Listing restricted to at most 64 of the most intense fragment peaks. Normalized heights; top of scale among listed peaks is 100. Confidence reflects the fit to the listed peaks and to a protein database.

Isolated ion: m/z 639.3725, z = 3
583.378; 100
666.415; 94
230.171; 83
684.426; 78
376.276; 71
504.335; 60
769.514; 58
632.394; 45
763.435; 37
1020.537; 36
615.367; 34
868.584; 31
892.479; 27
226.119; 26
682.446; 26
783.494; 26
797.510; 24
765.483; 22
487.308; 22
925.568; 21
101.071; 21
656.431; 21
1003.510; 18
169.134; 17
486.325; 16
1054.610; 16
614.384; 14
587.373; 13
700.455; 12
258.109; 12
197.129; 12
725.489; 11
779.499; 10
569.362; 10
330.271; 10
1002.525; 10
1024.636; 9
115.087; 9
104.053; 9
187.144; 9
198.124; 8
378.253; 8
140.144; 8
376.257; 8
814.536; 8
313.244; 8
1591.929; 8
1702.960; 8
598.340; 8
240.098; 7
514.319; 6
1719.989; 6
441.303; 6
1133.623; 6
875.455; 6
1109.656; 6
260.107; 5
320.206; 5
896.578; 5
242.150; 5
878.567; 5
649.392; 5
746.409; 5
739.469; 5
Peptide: VPQK(tmt)TIQEMQQK(tmt) - 99%
Elemental formula: C78[13C]8H148N20[15N]2O24S
Monoisotopic mass: 1915.0967 Da
Matched intensity: 71%
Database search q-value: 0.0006
Source protein: Alpha-actinin-4 (ACTN4, O43707)
Protein's organism: Homo sapiens
Observed mass: 1915.096 Da
Residues whose order the peaks leave open: V1-P2
What each peak is:
583.378; 100 "internal PQK(tmt)"
666.415; 94 "?"
230.171; 83 "intact tag"
684.426; 78 "internal PQK(tmt)T"
376.276; 71 "y(1)"
504.335; 60 "y(2)"
769.514; 58 "?"
632.394; 45 "y(3)"
763.435; 37 "y(4)"
1020.537; 36 "y(6)"
615.367; 34 "y(3)-17"
868.584; 31 "a(6)"
892.479; 27 "y(5)"
226.119; 26 "?"
682.446; 26 "b(4)"
783.494; 26 "b(5)"
797.510; 24 "internal PQK(tmt)TI"
765.483; 22 "b(5)-18"
487.308; 22 "y(2)-17"
925.568; 21 "internal PQK(tmt)TIQ"
101.071; 21 "immonium Q"
656.431; 21 "?"
1003.510; 18 "y(6)-17"
169.134; 17 "a(2)"
486.325; 16 "y(2)-18"
1054.610; 16 "?"
614.384; 14 "y(3)-18"
587.373; 13 "internal QK(tmt)T"
700.455; 12 "internal QK(tmt)TI"
258.109; 12 "?"
197.129; 12 "b(2)"
725.489; 11 "?"
779.499; 10 "?"
569.362; 10 "internal QK(tmt)T-18"
330.271; 10 "?"
1002.525; 10 "y(6)-18"
1024.636; 9 "b(7)"
115.087; 9 "?"
104.053; 9 "immonium M"
187.144; 9 "?"
198.124; 8 "?"
378.253; 8 "?"
140.144; 8 "?"
376.257; 8 "?"
814.536; 8 "?"
313.244; 8 "?"
1591.929; 8 "y(9)"
1702.960; 8 "y(10)-17"
598.340; 8 "?"
240.098; 7 "?"
514.319; 6 "?"
1719.989; 6 "y(10)"
441.303; 6 "?"
1133.623; 6 "y(7)"
875.455; 6 "y(5)-17"
1109.656; 6 "?"
260.107; 5 "?"
320.206; 5 "?"
896.578; 5 "b(6)"
242.150; 5 "?"
878.567; 5 "b(6)-18"
649.392; 5 "?"
746.409; 5 "y(4)-17"
739.469; 5 "?"

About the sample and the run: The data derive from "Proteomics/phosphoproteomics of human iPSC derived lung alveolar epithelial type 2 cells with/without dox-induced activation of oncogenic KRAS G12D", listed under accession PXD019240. The sample material stems from Homo sapiens. Recorded for this sample: strain: iPSC line with NKX2-1 GFP and SFTPC tdTomato reporters; material: iPSC-derived alveolar epithelial type 2 cells; genotype: doxycycline-inducible KRAS G12D in AAVS1; extract: whole proteome; tmt mix: doxycycline vs vehicle. Digestion protease: trypsin. Acquired on Q Exactive HF-X. Processing: isotope clusters collapsed and converted to charge 1; other peaks left as measured.